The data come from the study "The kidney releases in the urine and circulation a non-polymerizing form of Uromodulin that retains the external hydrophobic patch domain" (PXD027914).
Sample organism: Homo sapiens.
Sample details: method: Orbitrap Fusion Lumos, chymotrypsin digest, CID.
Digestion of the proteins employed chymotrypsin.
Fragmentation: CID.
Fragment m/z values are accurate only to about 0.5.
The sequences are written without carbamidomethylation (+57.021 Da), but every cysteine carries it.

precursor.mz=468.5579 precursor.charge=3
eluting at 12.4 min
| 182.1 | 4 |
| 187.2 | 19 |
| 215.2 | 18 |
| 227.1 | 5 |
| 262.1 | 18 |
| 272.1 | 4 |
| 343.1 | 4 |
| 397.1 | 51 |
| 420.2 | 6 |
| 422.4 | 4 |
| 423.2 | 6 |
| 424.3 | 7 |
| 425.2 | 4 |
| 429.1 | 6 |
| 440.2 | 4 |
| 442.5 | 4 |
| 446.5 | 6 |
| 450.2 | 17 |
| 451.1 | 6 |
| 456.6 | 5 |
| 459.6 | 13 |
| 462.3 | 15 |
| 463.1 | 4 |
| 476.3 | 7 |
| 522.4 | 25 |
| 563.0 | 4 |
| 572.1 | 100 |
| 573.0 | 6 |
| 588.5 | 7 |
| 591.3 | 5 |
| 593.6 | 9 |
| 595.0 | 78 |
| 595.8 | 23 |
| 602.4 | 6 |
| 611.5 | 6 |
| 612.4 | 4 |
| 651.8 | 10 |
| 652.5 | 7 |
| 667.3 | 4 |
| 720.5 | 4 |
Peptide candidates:
1. TCVVSHEDSRTL (almost certain, 99%)
Mods: only the fixed ones; Chemical formula: C56H94N18O22S; Calculated mass: 1402.6511 Da; Precursor error: +0.6 ppm; Backbone bonds with an ion: 6 of 11; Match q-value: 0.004; Observed mass: 1402.652 Da; Residues whose order the peaks leave open: V4-H6, S9-L12
Assigned peaks:
572.1	y10^2
522.4	y9^2
215.2	y2-18
262.1	b2
651.8	y11^2
476.3	y4
591.3	y5
720.5	y6